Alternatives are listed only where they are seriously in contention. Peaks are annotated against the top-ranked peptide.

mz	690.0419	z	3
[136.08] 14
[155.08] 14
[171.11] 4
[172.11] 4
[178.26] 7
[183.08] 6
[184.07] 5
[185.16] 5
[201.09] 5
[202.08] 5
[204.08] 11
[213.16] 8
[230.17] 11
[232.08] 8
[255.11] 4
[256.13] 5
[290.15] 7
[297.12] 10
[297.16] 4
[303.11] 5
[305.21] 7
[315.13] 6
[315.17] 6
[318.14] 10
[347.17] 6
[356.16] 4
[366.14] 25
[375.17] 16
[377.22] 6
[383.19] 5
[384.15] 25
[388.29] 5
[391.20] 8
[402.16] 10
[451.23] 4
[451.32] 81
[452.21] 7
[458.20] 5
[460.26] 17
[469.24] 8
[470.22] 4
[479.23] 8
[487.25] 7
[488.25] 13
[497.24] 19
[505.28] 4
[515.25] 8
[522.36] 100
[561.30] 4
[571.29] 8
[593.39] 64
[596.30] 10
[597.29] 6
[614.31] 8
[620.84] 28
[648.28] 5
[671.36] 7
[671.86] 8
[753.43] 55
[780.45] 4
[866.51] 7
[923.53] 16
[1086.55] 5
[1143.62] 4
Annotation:
- 451.32: y1
- 522.36: y2
- 593.39: y3
- 753.43: y4
- 377.22: y4^2+
- 866.51: y5
- 923.53: y6
- 1143.62: y8
- 620.84: y9^2+
- 671.36: y10^2+
- 201.09: b2
- 315.13: b3
- 402.16: b4
- 515.25: b5
- 614.31: b6
- 183.08: b2-H2O
- 297.12: b3-H2O
- 384.15: b4-H2O
- 497.24: b5-H2O
- 596.30: b6-H2O
- 597.29: b6-NH3
- 487.25: a5
- 155.08: PG internal
- 171.11: GL internal
- 184.07: NS-H2O internal
- 185.16: IV-CO internal
- 202.08: NS internal
- 204.08: C(+57.02)A-CO internal
- 213.16: IV internal
- 232.08: C(+57.02)A internal
- 256.13: TPG internal
- 297.16: NSI-H2O internal
- 303.11: C(+57.02)AA internal
- 315.17: NSI internal
- 318.14: PGY internal
- 375.17: PGYG internal
- 391.20: GYGL internal
- 488.25: PGYGL internal
- 648.28: PGYGLC(+57.02) internal
- 136.08: imm Y
- 305.21: whole tag
- 671.86: y10^2+ isotope
Likeliest peptide: EANSIVITPGYGLC(+57.02)AAK(+304.21)
Estimated probability: 0.99
Modifications: carbamidomethylation on C14 and a TMTpro tag on K17
Calculated monoisotopic mass: 2067.0995 Da
Precursor mass error: +2.1 ppm
Share of listed intensity explained: 80%
Cleavages seen: 14 of 16
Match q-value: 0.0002
Observed mass: 2067.104 Da
Order taken from the database: E1-A2, G10-Y11

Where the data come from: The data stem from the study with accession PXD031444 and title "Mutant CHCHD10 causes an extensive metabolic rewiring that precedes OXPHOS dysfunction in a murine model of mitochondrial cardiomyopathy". The sample was sourced from Mus musculus. The sample: material: heart. Proteolysis was carried out with trypsin. The measurements used Orbitrap Fusion Lumos as the mass spectrometer and HCD for fragmentation.